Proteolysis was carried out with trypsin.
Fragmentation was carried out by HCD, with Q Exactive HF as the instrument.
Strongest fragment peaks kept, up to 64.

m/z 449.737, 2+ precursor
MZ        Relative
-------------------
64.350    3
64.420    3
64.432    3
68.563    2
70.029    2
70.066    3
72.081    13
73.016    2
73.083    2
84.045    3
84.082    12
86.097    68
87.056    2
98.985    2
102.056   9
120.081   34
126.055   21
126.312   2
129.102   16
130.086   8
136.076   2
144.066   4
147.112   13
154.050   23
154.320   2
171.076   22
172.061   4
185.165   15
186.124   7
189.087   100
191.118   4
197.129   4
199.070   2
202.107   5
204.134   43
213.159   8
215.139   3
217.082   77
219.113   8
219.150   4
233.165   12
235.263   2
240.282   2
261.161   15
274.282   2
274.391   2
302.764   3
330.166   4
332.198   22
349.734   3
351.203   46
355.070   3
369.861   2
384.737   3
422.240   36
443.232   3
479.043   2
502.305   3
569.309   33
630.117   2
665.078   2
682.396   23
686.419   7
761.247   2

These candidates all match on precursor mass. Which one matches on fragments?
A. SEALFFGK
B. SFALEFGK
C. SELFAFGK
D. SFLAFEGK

The answer is SELFAFGK, option C. Matched b and y ions: 5 for A, 3 for B, 8 for C and 2 for D.

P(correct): 0.99
Annotated peaks: 147.112 = y1+ +K; 204.134 = y2+ +G; 351.203 = y3+ +F; 422.240 = y4+ +A; 569.309 = y5+ +F; 682.396 = y6+ +L; 217.082 = b2+ +SE; 330.166 = b3+ +L; 129.102 = y1-H2O+; 130.086 = y1-NH3+; 186.124 = y2-H2O+; 199.070 = b2-H2O+; 189.087 = a2+; 191.118 = internal FA-CO; 219.113 = internal FA; 233.165 = internal LF-CO; 261.161 = internal LF; 332.198 = internal LFA; 84.045 = immonium E-H2O; 84.082 = immonium K-NH3; 86.097 = immonium L/I; 102.056 = immonium E; 120.081 = immonium F